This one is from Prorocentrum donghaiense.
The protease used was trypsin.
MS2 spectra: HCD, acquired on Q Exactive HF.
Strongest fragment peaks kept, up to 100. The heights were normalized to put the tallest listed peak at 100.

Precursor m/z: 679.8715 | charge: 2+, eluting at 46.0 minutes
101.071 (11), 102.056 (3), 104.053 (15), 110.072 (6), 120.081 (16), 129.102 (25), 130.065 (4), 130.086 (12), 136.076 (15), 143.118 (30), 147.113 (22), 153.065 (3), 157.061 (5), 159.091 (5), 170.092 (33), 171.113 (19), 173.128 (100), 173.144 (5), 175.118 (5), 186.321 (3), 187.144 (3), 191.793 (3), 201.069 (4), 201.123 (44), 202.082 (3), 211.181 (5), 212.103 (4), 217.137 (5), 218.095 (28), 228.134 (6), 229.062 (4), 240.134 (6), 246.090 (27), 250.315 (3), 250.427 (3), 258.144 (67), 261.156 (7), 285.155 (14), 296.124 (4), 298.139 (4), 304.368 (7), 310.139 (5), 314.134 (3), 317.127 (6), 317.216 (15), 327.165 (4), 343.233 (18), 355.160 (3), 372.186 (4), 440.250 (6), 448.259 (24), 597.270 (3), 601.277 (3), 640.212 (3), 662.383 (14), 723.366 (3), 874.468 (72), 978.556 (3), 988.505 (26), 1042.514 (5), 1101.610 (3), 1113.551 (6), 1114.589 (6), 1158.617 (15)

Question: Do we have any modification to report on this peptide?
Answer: Negative.

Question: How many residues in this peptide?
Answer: 13 residues.

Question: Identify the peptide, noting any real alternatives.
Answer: SLGLNPDTIMGLK
Posterior probability: 0.99

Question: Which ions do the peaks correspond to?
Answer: 104.05 = imm. M, 129.10 = y1-H2O+, 130.09 = y1-NH3+, 143.12 = int LG-CO, 147.11 = y1+, 171.11 = int LG, 173.13 = a2+, 201.12 = b2+, 212.10 = int NP, 228.13 = int LN, 240.13 = b3-H2O+, 258.14 = b3+, 285.16 = int GLN, 296.12 = int PDT-H2O, 314.13 = int PDT, 317.22 = y3+, 448.26 = y4+, 662.38 = y6+, 874.47 = y8+, 988.51 = y9+, 1042.51 = b10+, 1101.61 = y10+, 1158.62 = y11+

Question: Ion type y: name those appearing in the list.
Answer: y1, y3, y4, y6, y8, y9, y10 and y11.

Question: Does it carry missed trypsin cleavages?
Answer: Zero missed sites.

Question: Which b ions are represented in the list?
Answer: b2, b3 and b10.